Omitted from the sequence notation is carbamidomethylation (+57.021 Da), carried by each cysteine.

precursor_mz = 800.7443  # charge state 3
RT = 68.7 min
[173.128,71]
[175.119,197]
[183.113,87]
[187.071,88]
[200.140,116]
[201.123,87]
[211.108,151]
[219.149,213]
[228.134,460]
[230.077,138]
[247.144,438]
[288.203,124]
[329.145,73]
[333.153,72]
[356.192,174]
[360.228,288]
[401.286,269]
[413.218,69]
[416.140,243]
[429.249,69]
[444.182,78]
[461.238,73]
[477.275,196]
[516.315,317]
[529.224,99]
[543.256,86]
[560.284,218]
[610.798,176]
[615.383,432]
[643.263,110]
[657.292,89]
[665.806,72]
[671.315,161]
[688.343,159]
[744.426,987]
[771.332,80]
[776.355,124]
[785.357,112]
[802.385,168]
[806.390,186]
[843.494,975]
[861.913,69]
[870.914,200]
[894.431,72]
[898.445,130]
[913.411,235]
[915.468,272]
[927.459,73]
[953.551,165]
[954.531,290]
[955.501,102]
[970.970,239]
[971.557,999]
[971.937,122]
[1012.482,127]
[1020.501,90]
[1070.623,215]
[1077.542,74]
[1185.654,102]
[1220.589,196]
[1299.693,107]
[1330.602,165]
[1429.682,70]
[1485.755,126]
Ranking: {"VQQGFQNLGENDVQVEVDLLR": "99%"}
Chemical formula: C103H166N30O36; Monoisotopic mass: 2399.2081 Da; Error: +1.2 ppm; Intensity explained: 69%; From protein: Uncharacterized protein (PSYICH_LOCUS14928, A0A9P0GMS7); Organism: Psylliodes chrysocephalus; Measured neutral mass: 2399.211 Da; Residues whose order the peaks leave open: V1-Q2, G9-E10
Ions assigned: y1 at 175.119 | y2 at 288.203 | y3 at 401.286 | y4 at 516.315 | y5 at 615.383 | y6 at 744.426 | y7 at 843.494 | y8 at 971.557 | y9 at 1070.623 | y10 at 1185.654 | y11 at 1299.693 | y13 at 1485.755 | b2 at 228.134 | b3 at 356.192 | b4 at 413.218 | b5 at 560.284 | b6 at 688.343 | b7 at 802.385 | b8 at 915.468 | b12 at 1330.602 | b13 at 1429.682 | y8-H2O at 953.551 | y8-NH3 at 954.531 | y8-H2O++ at 477.275 | b2-NH3 at 211.108 | b5-NH3 at 543.256 | b6-NH3 at 671.315 | b7-NH3 at 785.357 | b8-NH3 at 898.445 | a2 at 200.140 | internal GE at 187.071 | internal ND at 230.077 | internal NDV at 329.145 | internal QGF at 333.153 | internal GEND at 416.140

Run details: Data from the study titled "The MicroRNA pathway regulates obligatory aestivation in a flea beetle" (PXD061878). Organism(s): Psylliodes chrysocephalus. The sample: material: whole body, adult females (pool of 4). Enzyme: trypsin. Instrument: Q Exactive, HCD.